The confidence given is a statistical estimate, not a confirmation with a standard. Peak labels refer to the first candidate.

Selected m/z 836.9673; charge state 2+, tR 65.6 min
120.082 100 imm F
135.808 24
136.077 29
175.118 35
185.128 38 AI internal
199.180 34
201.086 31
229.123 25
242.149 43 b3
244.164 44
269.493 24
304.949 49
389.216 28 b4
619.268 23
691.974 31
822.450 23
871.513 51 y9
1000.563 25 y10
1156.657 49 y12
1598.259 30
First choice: AGIFQGVEPSAIAALTK
Assignment confidence: probable
PTMs: none; Formula: C76H125N19O23; Precursor mass error: +0.3 ppm; Backbone bonds with an ion: 5 of 16; Protein: CRP-like cAMP-activated global transcriptional regulator (crp, P9WMH3); Taxon: Mycobacterium tuberculosis; Precursor neutral mass: 1671.920 Da; Residues whose order the peaks leave open: A1-I3, G6-V7, P9-K17

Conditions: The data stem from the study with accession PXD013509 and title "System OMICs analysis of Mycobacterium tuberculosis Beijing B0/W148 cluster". The sample originates from Mycobacterium tuberculosis. The sample: material: cells; medium: Middlebrook 7H9 with OADC; extract: whole-cell lysate, in-gel trypsin digest. The proteins had been digested by trypsin. The experiment used Q Exactive as its mass spectrometer.